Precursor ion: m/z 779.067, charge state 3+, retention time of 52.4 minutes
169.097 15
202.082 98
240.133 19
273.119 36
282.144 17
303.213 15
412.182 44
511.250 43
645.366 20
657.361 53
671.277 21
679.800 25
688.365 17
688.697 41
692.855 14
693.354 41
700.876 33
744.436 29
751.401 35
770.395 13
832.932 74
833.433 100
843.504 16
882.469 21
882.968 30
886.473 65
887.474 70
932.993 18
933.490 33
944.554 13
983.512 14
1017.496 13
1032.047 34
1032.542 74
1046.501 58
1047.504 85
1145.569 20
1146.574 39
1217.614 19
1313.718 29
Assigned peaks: 303.21 is y2 | 645.37 is y5 | 744.44 is y6 | 843.50 is y7 | 944.55 is y8 | 1313.72 is y12 | 657.36 is y12 2+ | 700.88 is y13 2+ | 751.40 is y14 2+ | 832.93 is y15 2+ | 882.47 is y16 2+ | 932.99 is y17 2+ | 983.51 is y18 2+ | 1032.05 is y19 2+ | 688.37 is y19 3+ | 202.08 is b2 | 273.12 is b3 | 688.70 is y19 3+ 13C | 833.43 is y15 2+ 13C | 882.97 is y16 2+ 13C | 933.49 is y17 2+ 13C | 1032.54 is y19 2+ 13C
Candidate: SNAPTTVYTSPGNTTVVVQDRK
Conf.: high, 99%
Calculated mass: 2334.1816 Da | Share of listed intensity explained: 57% | Precursor neutral mass: 2334.179 Da | Order not fixed by the main ion series: S1-N2, P11-T14, V18-D20, R21-K22

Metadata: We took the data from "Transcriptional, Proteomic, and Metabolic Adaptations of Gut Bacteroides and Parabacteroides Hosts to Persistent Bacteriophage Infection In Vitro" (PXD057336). Digestion of the proteins employed trypsin. Measured on Orbitrap Exploris 480 (HCD).